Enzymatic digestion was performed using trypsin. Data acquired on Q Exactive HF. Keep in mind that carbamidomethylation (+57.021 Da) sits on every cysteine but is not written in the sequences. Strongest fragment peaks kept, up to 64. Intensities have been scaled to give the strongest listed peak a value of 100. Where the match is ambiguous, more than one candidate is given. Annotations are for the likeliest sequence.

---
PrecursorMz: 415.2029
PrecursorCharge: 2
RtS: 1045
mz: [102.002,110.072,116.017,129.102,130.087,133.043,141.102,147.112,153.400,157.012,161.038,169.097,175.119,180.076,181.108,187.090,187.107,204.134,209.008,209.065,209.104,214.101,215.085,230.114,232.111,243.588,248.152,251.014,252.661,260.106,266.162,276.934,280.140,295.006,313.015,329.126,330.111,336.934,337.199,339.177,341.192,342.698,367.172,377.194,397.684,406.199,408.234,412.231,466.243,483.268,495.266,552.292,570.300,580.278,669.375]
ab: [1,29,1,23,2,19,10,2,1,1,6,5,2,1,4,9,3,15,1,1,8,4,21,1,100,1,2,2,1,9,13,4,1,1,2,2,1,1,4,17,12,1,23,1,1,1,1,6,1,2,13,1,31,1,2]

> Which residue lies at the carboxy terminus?
G, glycine.

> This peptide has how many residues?
Residues: 8.

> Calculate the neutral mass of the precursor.
The neutral mass is 828.391 Da, from (m/z − 1.00728) × 2.

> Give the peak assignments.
{"H immonium": 110.072, "a1": 133.043, "int. AH-28": 181.108, "y2-17": 187.107, "y2": 204.134, "int. AH": 209.104, "int. SAA": 230.114, "a2": 232.111, "b2": 260.106, "int. HK": 266.162, "int. AAH": 280.140, "b3-18": 329.126, "int. AHK": 337.199, "y3": 341.192, "int. SAAH": 367.172, "prec-18^2+": 406.199, "int. AAHK": 408.234, "y4": 412.231, "y5-17": 466.243, "y5": 483.268, "y6-18": 552.292, "y6": 570.300}

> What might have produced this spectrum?
CVSAAHKG
Conf.: high
Not ruled out: n/a

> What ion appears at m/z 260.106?
m/z 260.106 is assigned as b2, that is, the first 2 residues (CV), charge 1+.